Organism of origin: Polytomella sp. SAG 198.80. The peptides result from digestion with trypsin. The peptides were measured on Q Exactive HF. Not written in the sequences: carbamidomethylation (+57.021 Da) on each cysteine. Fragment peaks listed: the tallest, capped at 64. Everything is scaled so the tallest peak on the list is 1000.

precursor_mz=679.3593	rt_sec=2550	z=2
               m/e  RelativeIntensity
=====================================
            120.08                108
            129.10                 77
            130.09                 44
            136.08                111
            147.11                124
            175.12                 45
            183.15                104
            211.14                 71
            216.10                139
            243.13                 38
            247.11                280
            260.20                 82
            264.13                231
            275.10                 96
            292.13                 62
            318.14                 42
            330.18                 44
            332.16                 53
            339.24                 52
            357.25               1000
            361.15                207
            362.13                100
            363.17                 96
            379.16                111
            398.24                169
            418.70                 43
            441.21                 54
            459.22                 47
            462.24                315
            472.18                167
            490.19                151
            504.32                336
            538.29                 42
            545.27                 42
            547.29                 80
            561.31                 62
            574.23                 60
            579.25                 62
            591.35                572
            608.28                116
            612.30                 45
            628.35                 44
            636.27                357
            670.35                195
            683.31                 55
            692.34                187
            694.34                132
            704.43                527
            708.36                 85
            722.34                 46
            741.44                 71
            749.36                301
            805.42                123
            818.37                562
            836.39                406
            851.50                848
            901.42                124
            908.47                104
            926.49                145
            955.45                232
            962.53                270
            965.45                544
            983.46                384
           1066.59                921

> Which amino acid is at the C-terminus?
Lysine [K].

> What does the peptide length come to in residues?
It contains 11 residues.

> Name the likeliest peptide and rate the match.
QYSQFISFPIK 0.99

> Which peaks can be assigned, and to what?
m/z 120.08: imm. F
m/z 129.10: y1-H2O
m/z 130.09: y1-NH3
m/z 136.08: imm. Y
m/z 147.11: y1
m/z 183.15: int PI-CO
m/z 211.14: int PI
m/z 216.10: int SQ
m/z 260.20: y2
m/z 264.13: a2
m/z 275.10: b2-NH3
m/z 292.13: b2
m/z 332.16: int SFP
m/z 339.24: y3-H2O
m/z 357.25: y3
m/z 361.15: b3-H2O
m/z 363.17: int SQF
m/z 379.16: b3
m/z 490.19: b4-NH3
m/z 504.32: y4
m/z 591.35: y5
m/z 636.27: b5-H2O
m/z 670.35: precursor-H2O²⁺
m/z 704.43: y6
m/z 749.36: b6-H2O
m/z 836.39: b7-H2O
m/z 851.50: y7
m/z 962.53: y8-NH3
m/z 983.46: b8-H2O
m/z 1066.59: y9

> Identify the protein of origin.
Heat shock protein 90 (PPAR00522_LOCUS21961, A0A7S0YTP6, Polytomella parva), residues 114 to 124.